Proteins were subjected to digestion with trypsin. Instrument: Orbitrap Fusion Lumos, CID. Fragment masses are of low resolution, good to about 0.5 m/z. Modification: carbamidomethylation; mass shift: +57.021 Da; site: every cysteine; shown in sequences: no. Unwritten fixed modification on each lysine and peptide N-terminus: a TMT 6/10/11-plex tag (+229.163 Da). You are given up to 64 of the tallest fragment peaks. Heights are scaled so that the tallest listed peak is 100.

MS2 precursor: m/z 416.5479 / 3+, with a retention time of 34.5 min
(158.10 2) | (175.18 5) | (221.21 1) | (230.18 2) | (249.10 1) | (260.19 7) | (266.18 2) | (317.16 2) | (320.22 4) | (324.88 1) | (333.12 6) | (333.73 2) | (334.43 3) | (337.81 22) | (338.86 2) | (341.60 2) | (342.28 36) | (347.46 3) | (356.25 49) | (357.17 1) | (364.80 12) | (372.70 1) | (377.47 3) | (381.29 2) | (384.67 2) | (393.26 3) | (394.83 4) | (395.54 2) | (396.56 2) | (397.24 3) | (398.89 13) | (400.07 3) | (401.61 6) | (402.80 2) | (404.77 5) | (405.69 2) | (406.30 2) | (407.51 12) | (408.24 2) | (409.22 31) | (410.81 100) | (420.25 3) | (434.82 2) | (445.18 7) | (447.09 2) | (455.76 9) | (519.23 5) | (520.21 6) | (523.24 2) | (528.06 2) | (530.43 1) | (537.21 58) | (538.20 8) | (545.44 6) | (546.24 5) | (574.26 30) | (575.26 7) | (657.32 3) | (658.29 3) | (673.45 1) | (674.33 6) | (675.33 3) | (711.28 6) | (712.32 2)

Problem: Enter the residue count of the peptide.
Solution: Number of residues: 8.

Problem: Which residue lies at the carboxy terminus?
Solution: Arginine [R].

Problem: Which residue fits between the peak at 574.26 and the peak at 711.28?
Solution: The distance between the peaks is 137.02, which fits the residue mass of histidine (H), 137.06.

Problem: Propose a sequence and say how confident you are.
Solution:
* SQEHQAYR, 99%

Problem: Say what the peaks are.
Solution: y1 (175.18); y5++ (337.81); b4++ (356.25); y3 (409.22); precursor-H2O+++ (410.81); b5++ (420.25); b2 (445.18); b6++ (455.76); y4 or b7++ (537.21); b3 (574.26); b3 13C (575.26); y5 (674.33); y5 13C (675.33); b4 (711.28); b4 13C (712.32)

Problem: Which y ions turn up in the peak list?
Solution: y1, y3 and y5.

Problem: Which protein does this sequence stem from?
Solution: Bis(5'-nucleosyl)-tetraphosphatase [asymmetrical] (Nudt2, Q6PEC0), residues 108 to 115.